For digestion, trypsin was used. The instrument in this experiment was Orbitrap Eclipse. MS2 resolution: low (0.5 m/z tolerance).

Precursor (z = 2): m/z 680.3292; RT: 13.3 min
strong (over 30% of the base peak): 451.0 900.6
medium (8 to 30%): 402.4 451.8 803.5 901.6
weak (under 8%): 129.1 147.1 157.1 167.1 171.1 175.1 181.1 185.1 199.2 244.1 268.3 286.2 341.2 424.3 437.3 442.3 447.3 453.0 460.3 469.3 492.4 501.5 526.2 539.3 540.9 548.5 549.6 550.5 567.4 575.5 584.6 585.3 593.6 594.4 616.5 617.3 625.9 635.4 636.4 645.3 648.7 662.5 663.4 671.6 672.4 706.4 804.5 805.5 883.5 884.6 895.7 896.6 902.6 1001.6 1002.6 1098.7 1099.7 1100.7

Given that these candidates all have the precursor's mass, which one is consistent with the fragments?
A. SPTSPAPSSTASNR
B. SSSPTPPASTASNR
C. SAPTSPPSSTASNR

Candidate B, SSSPTPPASTASNR. The b and y ion matches total 8 for A, 16 for B and 6 for C.

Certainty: high
Labelled peaks: b2-H2O = 157.1, b3-H2O = 244.1, y8²⁺ = 402.4, b5-H2O = 442.3, y9²⁺ = 451.0, y5 = 548.5, y12²⁺ = 593.6, y6 = 635.4, precursor-H2O²⁺ = 671.6, y7 = 706.4, y8 = 803.5, y8 13C = 804.5, y9 = 900.6, y9 13C = 901.6, y10 = 1001.6, y10 13C = 1002.6, y11 = 1098.7, y11 13C = 1099.7